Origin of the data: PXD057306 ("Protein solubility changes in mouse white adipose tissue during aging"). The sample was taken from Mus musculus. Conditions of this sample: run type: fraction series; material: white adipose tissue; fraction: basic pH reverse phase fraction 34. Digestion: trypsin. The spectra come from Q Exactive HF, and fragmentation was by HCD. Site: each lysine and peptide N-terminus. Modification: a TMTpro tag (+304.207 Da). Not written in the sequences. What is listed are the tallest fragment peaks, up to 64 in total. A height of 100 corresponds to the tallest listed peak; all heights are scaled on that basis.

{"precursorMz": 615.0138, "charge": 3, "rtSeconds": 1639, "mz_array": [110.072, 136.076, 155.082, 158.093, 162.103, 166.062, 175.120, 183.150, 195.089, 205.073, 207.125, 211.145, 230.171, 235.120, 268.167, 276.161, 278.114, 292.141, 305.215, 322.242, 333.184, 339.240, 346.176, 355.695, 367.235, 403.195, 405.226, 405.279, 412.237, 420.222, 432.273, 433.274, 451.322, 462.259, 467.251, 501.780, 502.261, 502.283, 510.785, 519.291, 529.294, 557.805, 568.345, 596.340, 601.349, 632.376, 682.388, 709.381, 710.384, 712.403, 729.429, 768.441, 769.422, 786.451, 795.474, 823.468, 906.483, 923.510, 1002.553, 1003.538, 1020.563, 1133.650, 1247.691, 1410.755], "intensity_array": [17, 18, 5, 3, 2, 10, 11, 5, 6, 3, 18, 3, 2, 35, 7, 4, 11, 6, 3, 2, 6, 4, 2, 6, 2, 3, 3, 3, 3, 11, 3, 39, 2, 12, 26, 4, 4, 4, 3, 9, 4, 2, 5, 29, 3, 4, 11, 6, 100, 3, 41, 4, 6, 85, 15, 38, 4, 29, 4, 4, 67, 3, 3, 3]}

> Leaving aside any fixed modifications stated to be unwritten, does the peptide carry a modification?
No modification to report.

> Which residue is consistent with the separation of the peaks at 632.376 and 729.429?
Gap of 97.053 observed, consistent with residue mass 97.053 for proline (P).

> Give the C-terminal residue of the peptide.
Arginine, written R.

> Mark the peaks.
ion	m/z
y1 +R	175.120
y4 +GST	420.222
y5 +V	519.291
y6 +I	632.376
y7 +P	729.429
y8 +G	786.451
y9 +H	923.510
y9(2+)	462.259
y10 +P	1020.563
y10(2+)	510.785
y11 +I	1133.650
y12 +N	1247.691
y13 +Y	1410.755
b1 +Q	433.274
b2 +Y	596.340
b3 +N	710.384
b4 +I	823.468
b6(2+) +PH	529.294
b7(2+) +G	557.805
b10(2+) +PIV	712.403
y1-17	158.093
y3-17	346.176
y4-17	403.195
y5-17	502.261
y8-18	768.441
y8-17	769.422
y9-17	906.483
y10-18	1002.553
y10-17	1003.538
y10-18(2+)	501.780
a1	405.279
a2	568.345
a3	682.388
a4	795.474
internal GP	155.082
internal IP-28	183.150
internal HG	195.089
internal PH-28	207.125
internal IP	211.145
internal PH	235.120
internal GPI	268.167
internal YN	278.114
internal PHG	292.141
internal GPIV	367.235
internal IPHG	405.226
internal PHGPI	502.283
internal PHGPIV	601.349
Imm-H	110.072
Imm-Y	136.076
tag ion	305.215

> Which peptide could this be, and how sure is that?
QYNIPHGPIVGSTR
P(correct): 0.99

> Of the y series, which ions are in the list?
y1, y4, y5, y6, y7, y8, y9, y10, y11, y12 and y13.